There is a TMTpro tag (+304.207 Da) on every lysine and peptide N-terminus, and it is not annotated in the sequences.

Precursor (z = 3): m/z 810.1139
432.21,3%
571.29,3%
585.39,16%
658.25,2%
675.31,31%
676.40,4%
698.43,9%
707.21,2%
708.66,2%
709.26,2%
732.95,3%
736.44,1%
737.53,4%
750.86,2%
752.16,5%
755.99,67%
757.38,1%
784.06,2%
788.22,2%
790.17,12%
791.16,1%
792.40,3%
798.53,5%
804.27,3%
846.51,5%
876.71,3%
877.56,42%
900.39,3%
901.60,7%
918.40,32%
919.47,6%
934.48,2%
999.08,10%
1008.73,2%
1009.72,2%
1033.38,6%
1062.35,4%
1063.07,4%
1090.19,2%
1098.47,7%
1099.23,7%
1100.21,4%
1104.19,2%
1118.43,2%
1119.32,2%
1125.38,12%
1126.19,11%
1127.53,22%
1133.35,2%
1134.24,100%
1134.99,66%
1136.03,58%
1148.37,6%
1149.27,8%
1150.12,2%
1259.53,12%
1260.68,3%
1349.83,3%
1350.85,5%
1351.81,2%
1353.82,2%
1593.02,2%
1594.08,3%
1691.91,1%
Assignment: KKPEDQDNEQER
Confidence: 99%
Monoisotopic mass: 2427.3176 Da
Error: +1.0 ppm
Backbone bonds with an ion: 10 of 11
From protein: RNA polymerase II subunit A C-terminal domain phosphatase (Ctdp1, Q7TSG2)
Position in protein: 868-879
Protein's organism: Mus musculus
Precursor neutral mass: 2427.320 Da
Residues the ladder does not order: P3-E4
Labelled peaks:
y3	432.21
b2(2+) or b7(3+)	585.39
y5-NH3	658.25
y5	675.31
y5 iso1	676.40
b4(2+)	698.43
b1	737.53
b5(2+)	755.99
y6	790.17
y6 iso1	791.16
precursor-H2O(3+)	804.27
y11(2+)	846.51
b7(2+)	877.56
y7-H2O	900.39
y7	918.40
y7 iso1	919.47
b8(2+)	934.48
b9(2+)	999.08
y8	1033.38
b10(2+)	1063.07
b11(2+)	1127.53
y10	1259.53
y10 iso1	1260.68
y11	1691.91

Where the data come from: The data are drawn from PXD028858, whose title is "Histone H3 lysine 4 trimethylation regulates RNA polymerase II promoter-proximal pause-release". In terms of species, the sample is from Mus musculus. Sample details: strain: E14 embryonic stem cells, DPY30-mAID; material: cells; extract: immunoprecipitate; mixed conditions: vehicle (DMSO) 0 h and auxin 8 h; anti-RNA polymerase II and IgG control pull-downs. The digesting enzyme was trypsin. Fragmentation was carried out by CID, with Orbitrap Fusion Lumos as the instrument. The fragment scans are low resolution (about ±0.5 m/z).